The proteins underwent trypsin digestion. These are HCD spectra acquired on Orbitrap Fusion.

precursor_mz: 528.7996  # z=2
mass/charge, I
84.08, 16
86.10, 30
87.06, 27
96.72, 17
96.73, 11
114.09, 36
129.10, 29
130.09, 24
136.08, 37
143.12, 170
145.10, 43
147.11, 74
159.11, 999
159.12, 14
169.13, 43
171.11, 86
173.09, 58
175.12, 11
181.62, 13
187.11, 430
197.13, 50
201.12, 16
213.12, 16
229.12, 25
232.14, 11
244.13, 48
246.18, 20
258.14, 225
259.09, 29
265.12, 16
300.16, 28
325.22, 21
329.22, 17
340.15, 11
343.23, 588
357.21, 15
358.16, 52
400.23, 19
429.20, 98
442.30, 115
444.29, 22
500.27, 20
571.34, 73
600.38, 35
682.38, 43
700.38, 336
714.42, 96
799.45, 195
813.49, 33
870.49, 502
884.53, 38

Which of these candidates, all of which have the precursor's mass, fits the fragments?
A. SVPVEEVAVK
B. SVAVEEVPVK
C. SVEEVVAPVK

Answer: B

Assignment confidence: 0.99
Annotated peaks:
| m/z | ion |
|---|---|
| 147.11 | y1 +K |
| 246.18 | y2 +V |
| 343.23 | y3 +P |
| 442.30 | y4 +V |
| 571.34 | y5 +E |
| 700.38 | y6 +E |
| 799.45 | y7 +V |
| 400.23 | y7^2 |
| 870.49 | y8 +A |
| 187.11 | b2 +SV |
| 258.14 | b3 +A |
| 357.21 | b4 +V |
| 129.10 | y1-18 |
| 130.09 | y1-17 |
| 325.22 | y3-18 |
| 682.38 | y6-18 |
| 159.11 | a2 |
| 329.22 | a4 |
| 143.12 | VA-28 internal |
| 169.13 | VP-28 internal |
| 171.11 | VA internal |
| 197.13 | VP internal |
| 201.12 | VE-28 internal |
| 229.12 | VE internal |
| 259.09 | EE internal |
| 300.16 | AVE internal |
| 340.15 | VEE-18 internal |
| 358.16 | VEE internal |
| 429.20 | AVEE internal |
| 84.08 | imm K-17 |